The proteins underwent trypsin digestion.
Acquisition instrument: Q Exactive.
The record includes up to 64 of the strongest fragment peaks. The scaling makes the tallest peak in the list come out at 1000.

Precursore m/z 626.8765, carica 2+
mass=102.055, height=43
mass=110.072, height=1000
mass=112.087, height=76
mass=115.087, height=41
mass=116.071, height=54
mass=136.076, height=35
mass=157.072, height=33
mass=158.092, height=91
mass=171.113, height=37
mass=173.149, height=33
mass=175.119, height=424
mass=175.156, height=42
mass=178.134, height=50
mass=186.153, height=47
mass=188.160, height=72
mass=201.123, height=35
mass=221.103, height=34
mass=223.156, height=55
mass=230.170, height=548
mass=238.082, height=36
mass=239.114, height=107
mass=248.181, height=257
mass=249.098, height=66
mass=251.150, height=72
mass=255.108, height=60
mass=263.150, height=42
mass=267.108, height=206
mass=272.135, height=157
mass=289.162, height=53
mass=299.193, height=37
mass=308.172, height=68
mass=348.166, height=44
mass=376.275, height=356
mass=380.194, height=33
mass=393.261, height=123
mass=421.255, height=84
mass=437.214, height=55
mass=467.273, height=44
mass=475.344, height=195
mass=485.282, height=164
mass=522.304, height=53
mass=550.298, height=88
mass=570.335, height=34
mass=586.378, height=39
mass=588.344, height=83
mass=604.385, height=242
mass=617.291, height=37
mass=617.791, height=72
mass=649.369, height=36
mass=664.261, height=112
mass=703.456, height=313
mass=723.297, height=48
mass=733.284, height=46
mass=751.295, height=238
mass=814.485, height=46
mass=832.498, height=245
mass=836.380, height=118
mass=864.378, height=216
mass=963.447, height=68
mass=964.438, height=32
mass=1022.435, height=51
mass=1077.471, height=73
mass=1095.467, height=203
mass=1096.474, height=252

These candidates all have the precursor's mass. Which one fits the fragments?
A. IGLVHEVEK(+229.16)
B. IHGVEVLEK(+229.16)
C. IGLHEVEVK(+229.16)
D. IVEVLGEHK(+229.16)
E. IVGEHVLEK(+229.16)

Best fit: C
Matched b and y ions stand at 6 for A, 4 for B, 11 for C, 2 for D and 2 for E.

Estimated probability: 0.99
Marked peaks: 110.072 (Imm-H) | 230.170 (cleaved tag) | 376.275 (y1) | 703.456 (y4) | 832.498 (y5) | 604.385 (y3) | 475.344 (y2) | 485.282 (y6^2+) | 393.261 (a4) | 550.298 (b5) | 421.255 (b4) | 308.172 (internal GLH) | 437.214 (internal GLHE) | 522.304 (a5) | 814.485 (y5-18) | 102.055 (Imm-E) | 586.378 (y3-18) | 171.113 (b2) | 649.369 (b6) | 570.335 (y8^2+) | 380.194 (internal LHE)